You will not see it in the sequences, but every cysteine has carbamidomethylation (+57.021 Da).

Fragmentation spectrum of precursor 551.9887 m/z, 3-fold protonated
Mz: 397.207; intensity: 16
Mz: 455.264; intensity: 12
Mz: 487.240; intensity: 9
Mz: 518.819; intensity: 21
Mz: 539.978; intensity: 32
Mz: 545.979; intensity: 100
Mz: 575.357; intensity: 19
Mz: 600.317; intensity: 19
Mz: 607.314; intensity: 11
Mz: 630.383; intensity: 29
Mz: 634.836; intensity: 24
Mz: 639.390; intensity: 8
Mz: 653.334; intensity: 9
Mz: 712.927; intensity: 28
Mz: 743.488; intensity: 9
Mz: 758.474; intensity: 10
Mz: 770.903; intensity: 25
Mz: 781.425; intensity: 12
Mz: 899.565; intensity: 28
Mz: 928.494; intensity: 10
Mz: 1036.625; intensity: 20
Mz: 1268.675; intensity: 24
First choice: QTFQLHGVLKQNLK (confidence 99%)
Modified residues: none
Chemical formula: C75H124N22O20
Monoisotopic mass: 1652.9362 Da
Precursor error: +4.9 ppm
Bonds covered: 7 of 13
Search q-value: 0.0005
Precursor neutral mass: 1652.944 Da
Order taken from the database: Q1-T2, G7-V8, K10-K14
Labelled peaks:
Mz: 397.207; intensity: 16; label: unassigned
Mz: 455.264; intensity: 12; label: unassigned
Mz: 487.240; intensity: 9; label: unassigned
Mz: 518.819; intensity: 21; label: y9++
Mz: 539.978; intensity: 32; label: unassigned
Mz: 545.979; intensity: 100; label: precursor-H2O+++
Mz: 575.357; intensity: 19; label: y10++
Mz: 600.317; intensity: 19; label: b5-H2O
Mz: 607.314; intensity: 11; label: unassigned
Mz: 630.383; intensity: 29; label: y5
Mz: 634.836; intensity: 24; label: unassigned
Mz: 639.390; intensity: 8; label: y11++
Mz: 653.334; intensity: 9; label: unassigned
Mz: 712.927; intensity: 28; label: y12++
Mz: 743.488; intensity: 9; label: y6
Mz: 758.474; intensity: 10; label: unassigned
Mz: 770.903; intensity: 25; label: unassigned
Mz: 781.425; intensity: 12; label: unassigned
Mz: 899.565; intensity: 28; label: y8
Mz: 928.494; intensity: 10; label: unassigned
Mz: 1036.625; intensity: 20; label: y9
Mz: 1268.675; intensity: 24; label: unassigned

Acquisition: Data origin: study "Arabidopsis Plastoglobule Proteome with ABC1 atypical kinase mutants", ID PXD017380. The origin of the sample is Arabidopsis thaliana. Conditions of this sample: strain: Col-0; time: 2.5 weeks growth; medium: soil, 16 hour photoperiod. Enzyme: trypsin. Instrument used: Q Exactive.